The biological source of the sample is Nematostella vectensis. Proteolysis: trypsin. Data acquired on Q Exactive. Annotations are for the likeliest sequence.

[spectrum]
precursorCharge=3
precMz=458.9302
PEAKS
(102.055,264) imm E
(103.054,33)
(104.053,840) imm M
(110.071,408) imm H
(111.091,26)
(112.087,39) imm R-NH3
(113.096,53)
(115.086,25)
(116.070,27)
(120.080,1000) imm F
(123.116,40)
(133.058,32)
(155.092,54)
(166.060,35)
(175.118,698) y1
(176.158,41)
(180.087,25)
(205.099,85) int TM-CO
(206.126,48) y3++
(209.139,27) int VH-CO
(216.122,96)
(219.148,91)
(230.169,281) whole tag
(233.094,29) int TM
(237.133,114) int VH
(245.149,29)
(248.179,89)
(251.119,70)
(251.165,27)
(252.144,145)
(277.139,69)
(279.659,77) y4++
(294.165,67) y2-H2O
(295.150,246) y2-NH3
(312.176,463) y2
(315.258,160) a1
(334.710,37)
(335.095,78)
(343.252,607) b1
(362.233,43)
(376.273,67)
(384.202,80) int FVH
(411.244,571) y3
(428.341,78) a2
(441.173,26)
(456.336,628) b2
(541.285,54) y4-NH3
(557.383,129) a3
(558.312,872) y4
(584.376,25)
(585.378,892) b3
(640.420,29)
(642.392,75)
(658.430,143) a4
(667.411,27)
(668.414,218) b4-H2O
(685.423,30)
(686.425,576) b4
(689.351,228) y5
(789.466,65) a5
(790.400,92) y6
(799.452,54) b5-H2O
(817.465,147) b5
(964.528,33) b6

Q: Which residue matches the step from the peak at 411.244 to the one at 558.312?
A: The step is 147.068; phenylalanine (F) has residue mass 147.068 and matches it.

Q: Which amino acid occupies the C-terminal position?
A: Arginine, written R.

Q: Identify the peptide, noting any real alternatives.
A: [TMT6plex]-LLETMFVHR [near certain]

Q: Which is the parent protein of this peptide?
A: 3-oxo-5-alpha-steroid 4-dehydrogenase C-terminal domain-containing protein (NEMVEDRAFT_v1g147144, A7T5V1), residues 67 to 75; the same sequence is also encoded elsewhere (other genes: 1).

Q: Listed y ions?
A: y1, y2, y3, y4, y5 and y6.